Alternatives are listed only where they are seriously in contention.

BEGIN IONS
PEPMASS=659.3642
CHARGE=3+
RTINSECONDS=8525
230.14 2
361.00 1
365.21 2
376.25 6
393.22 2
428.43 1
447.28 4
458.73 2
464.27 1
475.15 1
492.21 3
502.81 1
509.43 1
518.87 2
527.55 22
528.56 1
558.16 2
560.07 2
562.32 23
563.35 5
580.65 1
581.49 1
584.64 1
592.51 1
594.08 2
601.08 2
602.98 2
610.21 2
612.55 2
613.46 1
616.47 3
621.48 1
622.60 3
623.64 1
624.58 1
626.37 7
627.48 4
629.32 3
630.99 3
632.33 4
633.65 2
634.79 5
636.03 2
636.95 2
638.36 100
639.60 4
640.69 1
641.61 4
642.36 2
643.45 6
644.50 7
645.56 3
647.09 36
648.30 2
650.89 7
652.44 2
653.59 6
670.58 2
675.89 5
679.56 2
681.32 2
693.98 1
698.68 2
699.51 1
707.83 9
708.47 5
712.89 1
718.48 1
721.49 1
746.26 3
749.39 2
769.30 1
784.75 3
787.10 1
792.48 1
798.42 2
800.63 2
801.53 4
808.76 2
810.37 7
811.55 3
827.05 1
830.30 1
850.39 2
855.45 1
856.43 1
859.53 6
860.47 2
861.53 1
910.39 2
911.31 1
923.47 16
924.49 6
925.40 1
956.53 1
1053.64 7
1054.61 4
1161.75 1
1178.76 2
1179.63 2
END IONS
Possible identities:
1) [TMT6plex]-FGM[Oxidation]ASAIPTGHVWK[TMT6plex] [0.99]
PTMs: a TMT 6/10/11-plex tag on the N-terminus, oxidation on M3 and a TMT 6/10/11-plex tag on K14 | Chemical formula: C86[13C]8H144N20[15N]2O22S | Theoretical neutral mass: 1975.0755 Da | Precursor error: -2.4 ppm | Intensity explained: 25% | Cleavages seen: 5 of 13 | Protein's organism: Rattus norvegicus | Precursor neutral mass: 1975.071 Da | Order not shown by the fragments: F1-A6, P8-G10, H11-V12
Identified fragments:
y1	376.25
y7²⁺	527.55
y2	562.32
y3-H2O	643.45
b12²⁺	707.83
y4	798.42
b6	810.37
b6 M+1	811.55
b7	923.47
b7 M+1	924.49
y7	1053.64
y7 M+1	1054.61

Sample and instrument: Sample: Rattus norvegicus. The sample: strain: Han Wistar (RjHan:WI); time: 12 weeks on diet; diet: CDAA and CSAA animals mixed in one TMT plex. The digestion used trypsin. MS/MS on Orbitrap Fusion Lumos, fragmentation by CID. Fragment tolerance: 0.5 m/z.